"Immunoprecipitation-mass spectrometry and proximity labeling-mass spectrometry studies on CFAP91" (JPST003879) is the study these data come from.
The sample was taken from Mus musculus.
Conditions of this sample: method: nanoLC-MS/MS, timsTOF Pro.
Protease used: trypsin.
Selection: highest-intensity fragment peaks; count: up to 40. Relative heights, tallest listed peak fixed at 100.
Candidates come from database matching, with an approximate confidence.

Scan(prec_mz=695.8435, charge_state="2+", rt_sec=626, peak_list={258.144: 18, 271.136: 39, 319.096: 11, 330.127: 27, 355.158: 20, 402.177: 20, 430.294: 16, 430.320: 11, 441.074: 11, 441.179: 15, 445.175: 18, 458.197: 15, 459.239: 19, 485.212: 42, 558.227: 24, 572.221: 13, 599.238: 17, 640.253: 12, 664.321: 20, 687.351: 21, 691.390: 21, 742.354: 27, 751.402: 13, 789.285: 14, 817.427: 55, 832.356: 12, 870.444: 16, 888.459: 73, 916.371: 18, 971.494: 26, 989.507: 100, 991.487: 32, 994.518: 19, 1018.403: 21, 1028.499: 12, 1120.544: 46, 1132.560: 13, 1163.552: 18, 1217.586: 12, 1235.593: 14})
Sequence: [Carbamidomethyl]-VNMTAEEEGLLK
Confidence in the match: 70%
Precursor neutral mass: 1389.672 Da
Fragment matches:
430.294	y4
817.427	y7
888.459	y8
989.507	y9
1120.544	y10
271.136	b2
402.177	b3
1018.403	b9
870.444	y8-18
971.494	y9-18
485.212	b4-18
330.127	int(AEE)